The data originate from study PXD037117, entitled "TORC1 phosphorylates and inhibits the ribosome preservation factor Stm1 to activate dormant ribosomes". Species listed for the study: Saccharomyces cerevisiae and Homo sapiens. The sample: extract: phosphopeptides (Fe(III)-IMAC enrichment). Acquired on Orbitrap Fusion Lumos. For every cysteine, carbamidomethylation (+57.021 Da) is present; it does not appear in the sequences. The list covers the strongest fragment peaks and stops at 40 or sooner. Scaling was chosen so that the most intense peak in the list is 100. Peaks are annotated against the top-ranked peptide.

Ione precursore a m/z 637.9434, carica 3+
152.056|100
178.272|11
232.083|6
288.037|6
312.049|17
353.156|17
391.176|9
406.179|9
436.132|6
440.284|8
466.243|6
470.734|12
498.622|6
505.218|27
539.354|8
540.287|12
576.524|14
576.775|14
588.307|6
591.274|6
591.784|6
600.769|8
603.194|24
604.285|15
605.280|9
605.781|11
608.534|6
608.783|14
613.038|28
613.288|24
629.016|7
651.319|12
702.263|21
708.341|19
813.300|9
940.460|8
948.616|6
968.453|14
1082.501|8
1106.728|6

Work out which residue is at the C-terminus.
Arginine, written R.

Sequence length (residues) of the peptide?
The peptide has 16 residues.

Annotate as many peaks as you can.
y4 (603.194) | y5 +V (702.263) | b3 +SQH (353.156) | b4 +I (466.243) | b6 +GQ (651.319) | b7 +G (708.341) | b9 +PY (968.453) | b10 +N (1082.501) | b11^2 +Q (605.781) | y3-98 (391.176) | y4-98 (505.218) | y5-98 (604.285) | y6-17 (813.300) | a9 (940.460) | precursor-98^3 (605.280)

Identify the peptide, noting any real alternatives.
SQHIGQGPYNQVNM(ox)S(ph)R (99%)